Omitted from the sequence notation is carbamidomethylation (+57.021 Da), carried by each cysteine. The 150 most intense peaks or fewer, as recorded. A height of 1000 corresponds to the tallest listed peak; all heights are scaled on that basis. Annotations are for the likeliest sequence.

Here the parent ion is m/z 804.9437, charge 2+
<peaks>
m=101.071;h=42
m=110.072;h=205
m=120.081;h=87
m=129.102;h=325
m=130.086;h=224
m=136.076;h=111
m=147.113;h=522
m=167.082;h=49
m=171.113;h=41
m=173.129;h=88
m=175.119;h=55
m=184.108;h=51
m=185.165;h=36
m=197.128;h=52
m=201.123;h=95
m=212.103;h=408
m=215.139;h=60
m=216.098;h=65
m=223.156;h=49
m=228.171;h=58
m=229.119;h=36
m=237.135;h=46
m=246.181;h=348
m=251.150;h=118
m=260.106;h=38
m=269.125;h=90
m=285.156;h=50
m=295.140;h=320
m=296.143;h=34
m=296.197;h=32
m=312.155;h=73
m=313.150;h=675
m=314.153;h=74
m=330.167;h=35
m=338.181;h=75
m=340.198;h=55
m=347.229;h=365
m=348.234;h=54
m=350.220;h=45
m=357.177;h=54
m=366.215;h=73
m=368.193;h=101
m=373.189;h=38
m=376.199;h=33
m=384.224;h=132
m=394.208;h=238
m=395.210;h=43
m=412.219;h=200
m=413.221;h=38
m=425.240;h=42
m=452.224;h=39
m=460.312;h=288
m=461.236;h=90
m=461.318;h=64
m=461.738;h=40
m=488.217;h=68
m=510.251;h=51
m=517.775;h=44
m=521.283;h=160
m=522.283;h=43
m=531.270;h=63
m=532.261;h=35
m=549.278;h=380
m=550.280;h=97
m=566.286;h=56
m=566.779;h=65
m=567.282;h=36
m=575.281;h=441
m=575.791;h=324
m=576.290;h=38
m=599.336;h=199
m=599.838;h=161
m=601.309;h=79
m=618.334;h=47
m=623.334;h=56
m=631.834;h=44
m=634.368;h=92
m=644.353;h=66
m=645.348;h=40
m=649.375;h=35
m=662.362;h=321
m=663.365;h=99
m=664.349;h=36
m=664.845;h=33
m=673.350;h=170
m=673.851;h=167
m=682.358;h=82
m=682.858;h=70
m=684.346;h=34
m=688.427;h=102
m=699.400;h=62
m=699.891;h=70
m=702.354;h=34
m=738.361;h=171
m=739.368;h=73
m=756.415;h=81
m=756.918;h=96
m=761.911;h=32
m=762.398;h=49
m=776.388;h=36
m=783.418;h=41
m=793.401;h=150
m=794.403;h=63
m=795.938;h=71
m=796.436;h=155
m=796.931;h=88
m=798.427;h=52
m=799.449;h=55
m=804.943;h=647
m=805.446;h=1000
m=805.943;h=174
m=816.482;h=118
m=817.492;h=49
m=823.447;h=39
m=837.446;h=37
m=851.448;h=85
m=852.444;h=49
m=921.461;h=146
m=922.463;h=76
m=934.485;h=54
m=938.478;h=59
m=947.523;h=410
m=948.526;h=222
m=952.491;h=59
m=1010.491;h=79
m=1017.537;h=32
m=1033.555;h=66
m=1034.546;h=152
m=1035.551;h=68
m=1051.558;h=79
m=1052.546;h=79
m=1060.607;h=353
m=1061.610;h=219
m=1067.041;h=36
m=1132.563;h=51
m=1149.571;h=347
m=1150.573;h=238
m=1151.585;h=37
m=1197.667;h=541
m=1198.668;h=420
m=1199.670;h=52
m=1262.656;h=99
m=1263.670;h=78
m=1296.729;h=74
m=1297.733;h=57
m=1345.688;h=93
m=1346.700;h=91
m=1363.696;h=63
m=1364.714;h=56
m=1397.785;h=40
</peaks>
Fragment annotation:
* 101.071 = immonium Q
* 110.072 = immonium H
* 129.102 = y1-H2O
* 130.086 = y1-NH3
* 147.113 = y1
* 173.129 = TV-CO internal
* 184.108 = a2
* 197.128 = IT-H2O internal
* 201.123 = TV internal
* 212.103 = b2
* 215.139 = IT internal
* 216.098 = NT internal
* 223.156 = HL-CO internal
* 228.171 = y2-H2O
* 229.119 = LD internal
* 237.135 = VH internal
* 246.181 = y2
* 251.150 = HL internal
* 260.106 = MQ internal
* 285.156 = a3
* 295.140 = b3-H2O
* 296.143 = b3-H2O 13C
* 312.155 = DIT-H2O internal
* 313.150 = b3
* 314.153 = b3 13C
* 330.167 = DIT internal
* 338.181 = TVH internal
* 347.229 = y3
* 348.234 = y3 13C
* 350.220 = VHL internal
* 357.177 = QLD internal
* 373.189 = LMQ internal
* 384.224 = a4
* 394.208 = b4-H2O
* 395.210 = b4-H2O 13C
* 412.219 = b4
* 413.221 = b4 13C
* 452.224 = b8-H2O^2
* 460.312 = y4
* 461.236 = b8^2
* 461.318 = y4 13C
* 461.738 = b8^2 13C
* 488.217 = MQLD internal
* 510.251 = HLMQ internal
* 517.775 = b9^2
* 521.283 = a5
* 522.283 = a5 13C
* 531.270 = b5-H2O
* 549.278 = b5
* 550.280 = b5 13C
* 566.286 = b10-H2O^2
* 566.779 = b10-NH3^2
* 567.282 = b10-NH3^2 13C
* 599.336 = y10^2
* 599.838 = y10^2 13C
* 631.834 = b11^2
* 634.368 = a6
* 644.353 = b6-H2O
* 662.362 = b6
* 663.365 = b6 13C
* 673.350 = b12-H2O^2
* 673.851 = b12-H2O^2 13C
* 682.358 = b12^2
* 682.858 = b12^2 13C
* 688.427 = y6
* 699.400 = y12^2
* 756.415 = y13^2
* 756.918 = y13^2 13C
* 793.401 = b7
* 794.403 = b7 13C
* 795.938 = prec-H2O^2
* 796.436 = prec-NH3^2
* 796.931 = prec-NH3^2 13C
* 799.449 = y7-NH3
* 804.943 = prec^2
* 805.446 = prec^2 13C
* 805.943 = prec^2 13C2
* 816.482 = y7
* 817.492 = y7 13C
* 921.461 = b8
* 922.463 = b8 13C
* 947.523 = y8
* 948.526 = y8 13C
* 1034.546 = b9
* 1035.551 = b9 13C
* 1060.607 = y9
* 1061.610 = y9 13C
* 1149.571 = b10
* 1150.573 = b10 13C
* 1151.585 = b10 13C2
* 1197.667 = y10
* 1198.668 = y10 13C
* 1199.670 = y10 13C2
* 1262.656 = b11
* 1263.670 = b11 13C
* 1296.729 = y11
* 1297.733 = y11 13C
* 1345.688 = b12-H2O
* 1346.700 = b12-H2O 13C
* 1363.696 = b12
* 1397.785 = y12
Best candidate: PNTVHLMQLDITVK (confidence 99%)
Elemental formula: C71H121N19O21S | Theoretical neutral mass: 1607.8705 Da | Error: +1.4 ppm | Share of listed intensity explained: 82% | Bond coverage: 13 of 13 | Observed mass: 1607.873 Da | Order not shown by the fragments: none

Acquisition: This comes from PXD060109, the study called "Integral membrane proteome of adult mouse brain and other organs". The sample material stems from Mus musculus. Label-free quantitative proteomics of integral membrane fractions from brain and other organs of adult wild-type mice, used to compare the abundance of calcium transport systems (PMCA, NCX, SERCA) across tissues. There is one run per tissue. Experimental condition: genotype: wild type; material: heart; extract: integral membrane fraction (carbonate-extracted); time: adult. Digested with trypsin.